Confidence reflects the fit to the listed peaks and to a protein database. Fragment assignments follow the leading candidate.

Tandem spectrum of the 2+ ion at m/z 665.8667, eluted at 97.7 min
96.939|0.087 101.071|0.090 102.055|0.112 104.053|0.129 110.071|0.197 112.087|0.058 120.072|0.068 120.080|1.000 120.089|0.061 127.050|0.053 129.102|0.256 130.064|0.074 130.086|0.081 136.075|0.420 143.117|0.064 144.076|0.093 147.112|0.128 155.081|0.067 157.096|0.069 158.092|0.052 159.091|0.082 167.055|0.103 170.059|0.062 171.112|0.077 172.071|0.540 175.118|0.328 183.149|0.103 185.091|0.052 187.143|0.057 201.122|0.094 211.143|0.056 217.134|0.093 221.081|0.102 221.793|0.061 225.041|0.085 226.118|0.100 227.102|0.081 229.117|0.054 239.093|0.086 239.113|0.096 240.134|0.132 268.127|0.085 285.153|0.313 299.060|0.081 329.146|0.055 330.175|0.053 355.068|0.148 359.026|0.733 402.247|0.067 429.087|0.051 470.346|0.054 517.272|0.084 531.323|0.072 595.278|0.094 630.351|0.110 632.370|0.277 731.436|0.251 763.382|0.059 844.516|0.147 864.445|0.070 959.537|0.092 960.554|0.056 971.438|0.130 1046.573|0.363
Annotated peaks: [(112.087, "immonium R-NH3"), (144.076, "a2"), (158.092, "y1-NH3"), (172.071, "b2"), (175.118, "y1"), (268.127, "b3-NH3"), (285.153, "b3"), (330.175, "y3-NH3"), (531.323, "y5"), (632.370, "y6"), (731.436, "y7"), (844.516, "y8"), (959.537, "y9"), (1046.573, "y10")]
Putative IDs: {"NGLSDLVTALTAR": "99%"}
Formula: C56H99N17O20
Calculated monoisotopic mass: 1329.7252 Da
Share of listed intensity explained: 30%
Backbone bonds with an ion: 8 of 12
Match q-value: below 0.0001
Protein: Coproporphyrinogen III oxidase (hemY, A0A0K2G9A8)
Precursor neutral mass: 1329.719 Da
Order not fixed by the main ion series: N1-G2, A9-A12

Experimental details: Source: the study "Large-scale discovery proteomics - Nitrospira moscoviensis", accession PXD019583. The analysed material came from Nitrospira moscoviensis. Sample conditions: run type: fraction series; strain: M-1; genome: NZ_CP011801.1; material: cells; medium: NOB mineral salts medium with nitrite; setting: membrane bioreactor, steady state; extract: soluble protein fraction, high pH reversed-phase fractionated; fraction: high pH fraction 6. Protease for the digest: trypsin. Instrument = Q Exactive.